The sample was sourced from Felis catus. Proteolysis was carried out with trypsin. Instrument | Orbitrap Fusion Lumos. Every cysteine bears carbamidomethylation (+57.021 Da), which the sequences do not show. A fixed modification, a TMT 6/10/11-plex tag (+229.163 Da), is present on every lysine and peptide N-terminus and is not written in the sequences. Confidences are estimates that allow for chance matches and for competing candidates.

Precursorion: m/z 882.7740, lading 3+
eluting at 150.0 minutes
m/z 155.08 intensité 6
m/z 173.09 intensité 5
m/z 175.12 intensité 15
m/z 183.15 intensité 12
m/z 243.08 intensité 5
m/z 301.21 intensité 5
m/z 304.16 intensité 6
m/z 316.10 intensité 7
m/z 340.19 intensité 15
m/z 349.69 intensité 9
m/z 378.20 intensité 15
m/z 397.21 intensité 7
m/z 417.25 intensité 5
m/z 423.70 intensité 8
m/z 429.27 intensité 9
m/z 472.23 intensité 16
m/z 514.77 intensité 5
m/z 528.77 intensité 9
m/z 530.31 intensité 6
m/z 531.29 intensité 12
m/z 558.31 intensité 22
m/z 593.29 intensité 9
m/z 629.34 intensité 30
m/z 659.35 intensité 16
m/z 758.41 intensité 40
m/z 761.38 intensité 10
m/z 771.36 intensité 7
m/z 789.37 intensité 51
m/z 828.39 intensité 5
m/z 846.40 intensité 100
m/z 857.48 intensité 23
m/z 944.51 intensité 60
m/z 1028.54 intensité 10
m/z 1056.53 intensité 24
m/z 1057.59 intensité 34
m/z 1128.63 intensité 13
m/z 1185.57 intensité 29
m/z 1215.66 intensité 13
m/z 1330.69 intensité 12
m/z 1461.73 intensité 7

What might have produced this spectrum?
AQEACGPLEMDSALSVVQNLER (99%)

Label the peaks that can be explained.
ion	m/z
b6	846.40
y8	944.51
b5	789.37
y6	758.41
y9	1057.59
b4	629.34
b9	1185.57
b8	1056.53
y7	857.48
b3	558.31
y5	659.35
internal PLE	340.19
y1	175.12
y11	1215.66
y10	1128.63
y12	1330.69
y4	531.29
a5	761.38
a8	1028.54
b2	429.27
internal GPLE	397.21
b5-H2O	771.36
y13	1461.73
y2	304.16
internal GP	155.08
a3	530.31
b6-H2O	828.39
y3	417.25
b1	301.21

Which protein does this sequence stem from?
Talin 1 (TLN1, A0ABI7X3Y4), residues 1058 to 1079.